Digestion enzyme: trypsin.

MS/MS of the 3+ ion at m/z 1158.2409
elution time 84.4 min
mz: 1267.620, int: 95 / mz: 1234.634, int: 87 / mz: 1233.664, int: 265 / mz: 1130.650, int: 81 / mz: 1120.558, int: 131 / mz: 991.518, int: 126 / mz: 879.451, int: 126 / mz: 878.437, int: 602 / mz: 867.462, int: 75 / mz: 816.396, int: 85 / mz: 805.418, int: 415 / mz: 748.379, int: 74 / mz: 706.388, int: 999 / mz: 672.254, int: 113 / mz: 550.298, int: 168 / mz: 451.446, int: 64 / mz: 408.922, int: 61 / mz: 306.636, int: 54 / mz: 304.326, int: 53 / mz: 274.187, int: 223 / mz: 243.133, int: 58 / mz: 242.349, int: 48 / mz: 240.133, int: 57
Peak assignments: 243.133 = LE internal, 274.187 = y2, 550.298 = y4, 706.388 = y6, 878.437 = y8, 991.518 = y9, 1120.558 = y10
ID: TDEDQTILVYDLGGGTFDVSILELGDGVFEVR
Assignment confidence: 0.60
Next best: something else 0.40